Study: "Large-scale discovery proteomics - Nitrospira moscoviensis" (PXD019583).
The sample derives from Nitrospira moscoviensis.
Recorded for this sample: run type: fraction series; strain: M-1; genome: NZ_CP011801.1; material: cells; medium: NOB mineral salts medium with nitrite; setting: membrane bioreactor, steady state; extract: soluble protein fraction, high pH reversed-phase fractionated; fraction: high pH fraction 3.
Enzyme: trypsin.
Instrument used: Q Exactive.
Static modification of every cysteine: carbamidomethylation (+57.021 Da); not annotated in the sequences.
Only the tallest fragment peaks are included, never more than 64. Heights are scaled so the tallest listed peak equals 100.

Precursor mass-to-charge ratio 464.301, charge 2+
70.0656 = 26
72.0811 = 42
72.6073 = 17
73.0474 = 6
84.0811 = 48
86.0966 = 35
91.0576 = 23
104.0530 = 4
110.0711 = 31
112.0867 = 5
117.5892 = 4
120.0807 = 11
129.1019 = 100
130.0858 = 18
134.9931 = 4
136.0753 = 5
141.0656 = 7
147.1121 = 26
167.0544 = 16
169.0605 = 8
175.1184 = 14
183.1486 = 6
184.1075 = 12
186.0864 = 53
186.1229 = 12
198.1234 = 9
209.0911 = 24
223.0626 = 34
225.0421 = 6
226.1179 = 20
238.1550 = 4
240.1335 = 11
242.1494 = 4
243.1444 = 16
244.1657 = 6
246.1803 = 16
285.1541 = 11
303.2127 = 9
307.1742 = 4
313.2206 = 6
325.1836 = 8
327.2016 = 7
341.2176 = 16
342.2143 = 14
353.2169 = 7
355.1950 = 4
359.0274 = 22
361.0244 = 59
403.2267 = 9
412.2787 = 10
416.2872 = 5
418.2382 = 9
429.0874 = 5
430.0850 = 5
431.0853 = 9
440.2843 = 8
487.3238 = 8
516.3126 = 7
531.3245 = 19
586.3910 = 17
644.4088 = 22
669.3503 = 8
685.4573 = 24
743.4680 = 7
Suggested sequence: NKVVAGLVK (confidence 0.99)
Monoisotopic mass: 926.5913 Da
Share of listed intensity explained: 42%
Cleavages seen: 6 of 8
Measured neutral mass: 926.587 Da
Residues whose order the peaks leave open: N1-K2, G6-L7
Peak labels:
- 72.0811: imm(V)
- 84.0811: imm(K-NH3)
- 86.0966: imm(L/I)
- 129.1019: y1-H2O
- 130.0858: y1-NH3
- 147.1121: y1
- 226.1179: b2-NH3
- 242.1494: int AGL
- 243.1444: b2
- 244.1657: y5^2+
- 246.1803: y2
- 325.1836: b3-NH3
- 327.2016: int VVAG
- 341.2176: int VAGL
- 342.2143: b3
- 416.2872: y4
- 487.3238: y5
- 586.3910: y6
- 685.4573: y7